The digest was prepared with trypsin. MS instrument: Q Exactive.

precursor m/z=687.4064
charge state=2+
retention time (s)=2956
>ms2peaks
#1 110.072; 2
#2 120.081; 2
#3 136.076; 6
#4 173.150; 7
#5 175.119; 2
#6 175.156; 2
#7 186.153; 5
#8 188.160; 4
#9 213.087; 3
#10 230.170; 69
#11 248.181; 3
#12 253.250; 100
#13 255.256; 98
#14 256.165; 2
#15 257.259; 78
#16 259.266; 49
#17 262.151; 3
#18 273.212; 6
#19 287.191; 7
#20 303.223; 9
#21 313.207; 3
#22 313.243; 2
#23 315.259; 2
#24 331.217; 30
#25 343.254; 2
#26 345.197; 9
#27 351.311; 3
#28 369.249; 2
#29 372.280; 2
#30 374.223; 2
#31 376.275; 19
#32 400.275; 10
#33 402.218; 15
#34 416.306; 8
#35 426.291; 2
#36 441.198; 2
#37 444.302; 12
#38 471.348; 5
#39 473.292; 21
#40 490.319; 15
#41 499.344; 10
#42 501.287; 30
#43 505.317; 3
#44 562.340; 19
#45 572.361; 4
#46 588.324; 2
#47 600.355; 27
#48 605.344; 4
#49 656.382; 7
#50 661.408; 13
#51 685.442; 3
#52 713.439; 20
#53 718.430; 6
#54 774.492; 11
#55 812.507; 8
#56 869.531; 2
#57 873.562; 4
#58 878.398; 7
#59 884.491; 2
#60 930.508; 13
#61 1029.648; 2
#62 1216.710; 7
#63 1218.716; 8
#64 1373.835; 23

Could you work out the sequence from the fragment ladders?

In neutral form, the 2+ precursor at m/z 687.4064 has a mass of 1372.798 Da.

y series, read from the C-terminus, starting from water plus a proton (19.018):
y1 376.275: +357.257 = K(+229.16)
y2 490.319: +114.044 = N
y3 605.344: +115.025 = D
y4 718.430: +113.086 = L/I
y6 930.508: +212.078 = a gap, perhaps D + P
End of the y ladder to MH+: 443.30 = a gap, perhaps L/I + T, after taking off the terminal +229.16

Series: b; read from: N-terminus; start: a proton (1.007):
b1 331.217: +330.210 = T with the terminal +229.16
b2 444.302: +113.085 = L/I
b4 656.382: +212.080 = a gap, perhaps D + P
b6 884.491: +228.109 = a gap, perhaps D + L/I, or E + V, or M + P
Spacing between the final b ion and MH+ minus water: 471.30 = a gap, perhaps K(+229.16) + N

Combined: [+229.1629]-TL[212.080 Da]LDNK[+229.1629]. These steps give only the mass of each gap. I and L are not distinguished.

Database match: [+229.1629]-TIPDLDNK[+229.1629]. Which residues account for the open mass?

212.080 = PD (calculated 212.080)
The peptide's calculated mass is 1372.797 Da.

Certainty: almost certain, 99%
Interpreted peaks: 230.17 = intact tag; 331.22 = b(1)+; 473.29 = y(2)-NH3+; 376.28 = y(1)+; 490.32 = y(2)+; 930.51 = y(6)+; 444.30 = b(2)+; 303.22 = a(1)+; 416.31 = a(2)+; 656.38 = b(4)+; 718.43 = y(4)+; 605.34 = y(3)+; 884.49 = b(6)+; 426.29 = b(2)-H2O+; 588.32 = y(3)-NH3+
Likely co-fragmented peptide: [+229.1629]-DGVVLVGEK[+229.1629]/2 at m/z 687.42, with 402.22 = b(2)+; 501.29 = b(3)+; 505.32 = y(2)+; 562.34 = y(3)+; 600.36 = b(4)+; 661.41 = y(4)+; 713.44 = b(5)+; 774.49 = y(5)+; 812.51 = b(6)+; 869.53 = b(7)+; 873.56 = y(6)+; 1029.65 = y(8)+